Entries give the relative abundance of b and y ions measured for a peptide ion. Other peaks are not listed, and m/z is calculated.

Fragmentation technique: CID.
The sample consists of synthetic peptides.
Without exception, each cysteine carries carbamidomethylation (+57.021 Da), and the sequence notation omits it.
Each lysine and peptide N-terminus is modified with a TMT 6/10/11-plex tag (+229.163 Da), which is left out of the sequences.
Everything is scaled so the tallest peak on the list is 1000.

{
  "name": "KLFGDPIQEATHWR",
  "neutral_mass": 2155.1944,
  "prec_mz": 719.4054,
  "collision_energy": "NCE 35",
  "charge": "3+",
  "MZ": [294.218,350.760,361.198,400.196,424.294,452.805,498.257,510.318,558.845,569.294,587.428,599.305,615.387,626.807,655.318,670.342,679.416,700.512,743.937,779.456,799.385,829.980,898.509,927.443,991.549,1019.629,1040.527,1137.580],
  "y": [20,20,20,20,40,20,20,1000,20,50,10,30,90,20,10,70,70,20,60,20,40,20,20,50,30,70,20,360],
  "annotation": ["b1++","b2++","y2","y6++","b3++","b4++","y3","b5++","b6++","y9++","b1","y4","b7++","y10++","y11++","y5","b8++","b2","b9++","b10++","y6","b11++","b12++","y7","b13++","b5","y8","y9"]
}

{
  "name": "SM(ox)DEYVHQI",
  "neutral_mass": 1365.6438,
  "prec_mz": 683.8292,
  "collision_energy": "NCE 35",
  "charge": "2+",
  "MZ": [248.648,260.160,397.219,496.288,554.253,579.265,618.282,659.351,708.307,788.394,871.370,970.439,1107.498],
  "y": [20,30,140,20,410,110,1000,30,50,60,110,490,160],
  "annotation": ["y4++","y2","y3","y4","b7++","b3","b8++","y5","b4","y6","b5","b6","b7"]
}

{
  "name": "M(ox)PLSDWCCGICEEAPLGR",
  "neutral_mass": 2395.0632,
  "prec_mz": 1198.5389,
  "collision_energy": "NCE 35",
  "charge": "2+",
  "MZ": [377.206,442.277,513.314,587.342,642.357,674.374,771.400,789.401,931.430,975.481,1010.440,1044.514,1101.536,1135.511,1261.566,1295.542,1352.563,1421.597,1465.648,1607.676,1625.678,1722.703,1754.721,1809.735,1883.763,1922.819,1954.801],
  "y": [70,130,180,30,90,10,70,310,140,50,200,40,120,50,100,20,30,130,80,1000,20,80,40,80,90,20,80],
  "annotation": ["b1","y4","y5","b3","y6","b4","y7","b5","y8","b6","y17++","y9","y10","b7","y11","b8","b9","y12","b10","y13","b11","y14","b12","y15","b13","y16","b14"]
}

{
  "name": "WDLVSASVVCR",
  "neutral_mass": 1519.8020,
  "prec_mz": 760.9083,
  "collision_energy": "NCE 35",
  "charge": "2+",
  "MZ": [335.150,346.181,389.697,416.250,434.218,495.774,531.276,533.286,553.287,620.318,644.361,691.356,743.429,778.388,830.461,877.456,901.498,988.530,990.540,1087.599,1105.567,1186.667,1346.698],
  "y": [20,20,10,140,80,20,910,70,30,130,660,150,610,450,140,630,120,130,1000,150,450,270,110],
  "annotation": ["y2","y6++","y7++","b1","y3","y9++","b2","y4","y10++","y5","b3","y6","b4","y7","b5","y8","b6","b7","y9","b8","y10","b9","b10"]
}

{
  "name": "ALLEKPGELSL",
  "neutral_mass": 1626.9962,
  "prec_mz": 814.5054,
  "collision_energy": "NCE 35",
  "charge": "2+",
  "MZ": [301.207,414.291,486.800,507.342,527.375,555.868,584.379,615.335,648.900,656.418,705.442,748.958,972.593,1013.676,1101.635,1110.729,1167.750,1214.719,1296.793,1327.803],
  "y": [220,310,40,320,260,40,160,340,880,490,1000,790,400,530,250,10,10,240,20,160],
  "annotation": ["b1","b2","y7++","b5++","b3","b6++","b7++","y6","b8++","b4","b9++","b10++","y7","b5","y8","b6","b7","y9","b8","y10"]
}

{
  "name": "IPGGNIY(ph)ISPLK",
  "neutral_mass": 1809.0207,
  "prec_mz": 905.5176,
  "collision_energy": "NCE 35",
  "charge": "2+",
  "MZ": [343.254,376.276,440.307,489.360,497.328,554.350,586.413,668.393,673.445,685.868,734.394,781.477,786.529,1024.507,1029.558,1137.591,1142.642,1224.623,1256.685,1313.707,1370.728,1434.760,1467.781],
  "y": [510,210,10,40,40,30,360,80,310,40,510,70,120,40,160,100,110,60,40,100,160,100,1000],
  "annotation": ["b1","y1","b2","y2","b3","b4","y3","b5","y4","y10++","y11++","b6","y5","b7","y6","b8","y7","b9","y8","y9","y10","b11","y11"]
}

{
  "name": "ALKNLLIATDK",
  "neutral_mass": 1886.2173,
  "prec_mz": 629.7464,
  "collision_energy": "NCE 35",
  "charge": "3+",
  "MZ": [301.207,376.276,386.278,414.291,443.300,491.303,499.842,556.384,592.350,612.926,648.444,663.387,698.968,737.474,756.482,776.472,794.016,889.556,998.676,1002.640,1111.760,1116.683],
  "y": [30,360,60,20,190,110,490,1000,320,580,310,490,140,40,410,400,80,130,10,20,20,20],
  "annotation": ["b1","y1","b3++","b2","b4++","y2","b5++","b6++","y3","b7++","b8++","y4","b9++","y9++","b10++","y5","y10++","y6","b5","y7","b6","y8"]
}

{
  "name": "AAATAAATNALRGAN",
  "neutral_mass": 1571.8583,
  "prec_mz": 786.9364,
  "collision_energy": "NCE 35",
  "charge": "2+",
  "MZ": [301.207,372.244,417.220,443.282,444.238,530.305,544.329,565.799,601.342,615.366,636.836,656.880,685.391,686.403,715.385,720.910,757.441,816.432,858.488,887.469,958.506,972.531,1029.544,1043.568,1130.591,1156.652,1201.628,1272.666],
  "y": [87,159,14,232,43,58,145,29,58,203,43,609,217,406,232,1000,333,101,87,101,58,43,101,101,159,58,72,174],
  "annotation": ["b1","b2","y4","b3","y9++","y5","b4","y12++","y6","b5","y14++","b12++","b13++","b6","y7","b14++","b7","y8","b8","y9","y10","b9","y11","b10","y12","b11","y13","y14"]
}

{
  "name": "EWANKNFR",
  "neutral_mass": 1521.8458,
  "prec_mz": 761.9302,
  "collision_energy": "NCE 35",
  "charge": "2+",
  "MZ": [359.213,489.788,544.319,545.292,582.827,601.340,616.329,674.874,730.372,793.488,907.531,978.568,1087.630,1164.648,1348.741],
  "y": [192,231,38,269,654,115,115,154,1000,38,115,231,38,269,269],
  "annotation": ["b1","y6++","b5++","b2","y7++","b6++","b3","b7++","b4","y4","y5","y6","b5","y7","b7"]
}

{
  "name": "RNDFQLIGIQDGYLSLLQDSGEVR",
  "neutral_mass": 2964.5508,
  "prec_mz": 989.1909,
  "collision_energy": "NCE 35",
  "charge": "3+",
  "MZ": [308.174,381.708,386.271,445.738,460.251,500.314,502.280,547.283,558.822,587.333,615.341,643.875,662.310,690.362,707.904,718.873,762.410,765.417,776.386,790.369,793.928,840.415,875.460,890.468,896.957,903.453,925.468,932.002,975.518,982.010,1003.552,1016.537,1032.060,1038.552,1088.602,1102.582,1103.569,1116.636,1152.631,1173.658,1176.116,1210.145,1216.653,1233.629,1253.661,1286.742,1290.651,1346.693,1379.717,1396.227,1414.800,1436.738,1529.827,1551.765,1586.849,1679.823,1749.912,1849.929,1862.996,1963.013],
  "y": [40,10,20,100,20,20,80,220,140,150,150,160,130,30,120,20,20,1000,20,210,160,20,400,100,40,280,80,420,200,20,70,160,220,10,250,30,440,110,190,50,80,440,240,10,50,80,10,180,30,90,40,380,50,130,10,70,30,70,10,10],
  "annotation": ["b3++","b4++","b1","b5++","y4","b2","b6++","y5","b7++","b8++","b3","b9++","y6","y12++","b10++","y13++","b4","b11++","y14++","y7","b12++","y15++","b13++","b5","y16++","y8","y17++","b14++","b15++","y18++","b6","y9","b16++","y19++","b17++","y20++","y10","b7","b18++","b8","y21++","b19++","y11","y22++","b20++","b9","y23++","b22++","y12","b23++","b10","y13","b11","y14","b12","y15","b13","y17","b14","y18"]
}

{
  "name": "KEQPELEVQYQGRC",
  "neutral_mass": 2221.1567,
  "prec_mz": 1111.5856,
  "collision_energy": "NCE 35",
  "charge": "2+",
  "MZ": [392.171,520.230,587.428,656.879,683.293,689.825,706.414,716.471,770.443,811.352,818.375,844.529,851.974,910.420,916.004,941.582,944.514,1022.565,1039.463,1070.625,1152.547,1183.709,1281.589,1312.751,1378.642,1411.820,1506.701,1539.878,1635.743,1702.942,1831.000,1888.022],
  "y": [50,50,470,280,160,50,120,690,170,150,10,800,70,670,110,40,60,1000,210,520,470,230,70,680,990,270,300,250,310,90,70,40],
  "annotation": ["y3","y4","b1","b7++","y5","y11++","b8++","b2","b9++","y6","y13++","b3","b10++","y7","b11++","b4","b12++","b13++","y8","b5","y9","b6","y10","b7","y11","b8","y12","b9","y13","b10","b11","b12"]
}